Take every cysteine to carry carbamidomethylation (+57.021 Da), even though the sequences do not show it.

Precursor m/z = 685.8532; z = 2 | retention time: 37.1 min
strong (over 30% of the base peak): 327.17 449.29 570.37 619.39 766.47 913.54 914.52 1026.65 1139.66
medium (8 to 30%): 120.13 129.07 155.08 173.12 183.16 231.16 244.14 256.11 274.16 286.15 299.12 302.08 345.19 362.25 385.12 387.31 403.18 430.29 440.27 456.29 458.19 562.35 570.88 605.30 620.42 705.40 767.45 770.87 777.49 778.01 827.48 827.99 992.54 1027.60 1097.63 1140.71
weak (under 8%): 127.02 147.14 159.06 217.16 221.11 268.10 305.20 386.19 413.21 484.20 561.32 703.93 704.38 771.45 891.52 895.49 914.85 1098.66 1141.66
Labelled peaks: 913.54 y9, 766.47 y8, 914.52 y9 isotope, 619.39 y7, 327.17 b4-18, 1026.65 y10, 1139.66 a12, 449.29 y5, 274.16 b3, 767.45 y8 isotope, 256.11 b3-18, 345.19 b4, 1027.60 y10 isotope, 173.12 b2, 458.19 b5, 362.25 y4, 120.13 F immonium, 620.42 y7 isotope, 430.29 a5, 562.35 y6, 129.07 y1-18, 605.30 b6, 1097.63 y11, 440.27 b5-18, 155.08 b2-18, 895.49 y9-18, 305.20 y3, 147.14 y1, 1098.66 y11 isotope
Ranking:
  GDTALFFGLSGTGK, high, 99%
Formula: C62H95N15O20; Monoisotopic mass: 1369.6878 Da; Precursor error: +3.0 ppm; Bond coverage: 11 of 13; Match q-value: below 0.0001; Organism: Nitrosopumilus maritimus

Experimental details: The sample under study is from Nitrosopumilus maritimus SCM1. The peptides result from digestion with trypsin. Spectra were acquired on Orbitrap Fusion. Fragment tolerance: 0.5 m/z.